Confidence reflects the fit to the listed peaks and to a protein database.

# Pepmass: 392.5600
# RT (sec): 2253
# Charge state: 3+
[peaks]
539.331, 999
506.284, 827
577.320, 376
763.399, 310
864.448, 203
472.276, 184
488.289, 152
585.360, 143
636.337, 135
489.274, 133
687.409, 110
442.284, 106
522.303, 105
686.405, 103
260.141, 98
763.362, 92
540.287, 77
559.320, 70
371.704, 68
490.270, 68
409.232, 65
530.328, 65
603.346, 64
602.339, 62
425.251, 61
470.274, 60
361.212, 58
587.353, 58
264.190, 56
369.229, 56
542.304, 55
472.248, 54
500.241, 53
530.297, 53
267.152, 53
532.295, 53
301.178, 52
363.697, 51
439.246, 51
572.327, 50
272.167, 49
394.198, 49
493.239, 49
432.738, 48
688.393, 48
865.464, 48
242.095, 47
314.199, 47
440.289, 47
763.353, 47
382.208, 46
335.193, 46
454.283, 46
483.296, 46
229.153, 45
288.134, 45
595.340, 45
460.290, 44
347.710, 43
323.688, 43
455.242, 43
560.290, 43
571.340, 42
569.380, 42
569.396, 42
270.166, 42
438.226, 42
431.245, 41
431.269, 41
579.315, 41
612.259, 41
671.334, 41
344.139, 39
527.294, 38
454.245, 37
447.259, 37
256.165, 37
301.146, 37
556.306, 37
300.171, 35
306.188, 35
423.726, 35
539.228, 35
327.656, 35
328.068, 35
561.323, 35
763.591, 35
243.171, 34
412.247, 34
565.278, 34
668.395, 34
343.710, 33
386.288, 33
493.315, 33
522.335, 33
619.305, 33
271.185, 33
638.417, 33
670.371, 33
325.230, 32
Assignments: 506.284 = y4 | 577.320 = y5 | 763.399 = y6 | 864.448 = y7 | 489.274 = y8(2+) | 409.232 = y3 | 530.297 = y9-NH3(2+) | 272.167 = y2 | 382.208 = y6(2+) | 560.290 = y5-NH3 | 423.726 = y7-H2O(2+)
Best candidate: VVLTWAPHPR (secure)
Modifications: none
Theoretical neutral mass: 1174.6611 Da
Error: -2.5 ppm
Cleavages seen: 7 of 9
Measured neutral mass: 1174.658 Da
Order not fixed by the main ion series: P9-R10

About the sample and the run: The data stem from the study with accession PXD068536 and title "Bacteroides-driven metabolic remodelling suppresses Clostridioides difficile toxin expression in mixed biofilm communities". The origin of the sample is Phocaeicola dorei CL02T00C15. Sample conditions: strain: CL02T00C15; medium: SAB+ broth. Proteins were cut into peptides with trypsin. Spectrometer: timsTOF Pro.